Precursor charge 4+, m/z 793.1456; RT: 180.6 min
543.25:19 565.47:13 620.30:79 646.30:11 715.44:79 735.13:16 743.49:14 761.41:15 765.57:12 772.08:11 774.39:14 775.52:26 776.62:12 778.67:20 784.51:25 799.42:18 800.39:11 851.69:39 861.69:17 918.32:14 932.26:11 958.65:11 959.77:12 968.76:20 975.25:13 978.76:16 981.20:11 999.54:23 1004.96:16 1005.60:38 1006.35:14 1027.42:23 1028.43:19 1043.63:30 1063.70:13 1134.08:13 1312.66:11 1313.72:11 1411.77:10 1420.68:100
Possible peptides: {"[+229.1629]-FC[+57.0215]FDVEAVDRPGVITMQALSEEDRR": 0.99}
PTMs: a TMT 6/10/11-plex tag on the N-terminus and carbamidomethylation on C2 | Chemical formula: C133[13C]4H218N37[15N]O44S2 | Calculated mass: 3168.5535 Da | Mass error: -0.1 ppm | Bond coverage: 9 of 24 | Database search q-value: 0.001 | Stretches of unproven order: F1-D4, V5-E6, A7-D9, P11-V13, M16-Q17, A18-D23
Annotated peaks: 620.30 (y16³⁺), 715.44 (y19³⁺), 735.13 (b10²⁺), 765.57 (y13-H2O²⁺), 774.39 (y13²⁺ or y6-NH3), 799.42 (b4), 800.39 (b4 13C), 851.69 (y15²⁺), 861.69 (b13²⁺), 918.32 (b14²⁺), 968.76 (b15²⁺), 975.25 (y8), 1027.42 (b6), 1028.43 (b6 13C), 1312.66 (b9), 1313.72 (b9 13C), 1420.68 (b23²⁺)

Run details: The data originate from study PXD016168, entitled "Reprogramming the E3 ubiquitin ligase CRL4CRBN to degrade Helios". Sampled organism(s): Homo sapiens. Recorded for this sample: run type: fraction series; strain: Jurkat; material: cells; health: T-cell acute lymphoblastic leukemia cell line; time: 4 hours; tmt channels: vehicle (DMSO) x3, ALV1 1 µM, ALV2 1 µM; fraction: 22. The digestion used trypsin. Which instrument and fragmentation? Orbitrap Fusion Lumos and CID. Low-resolution MS/MS; allow 0.5 m/z on fragment masses.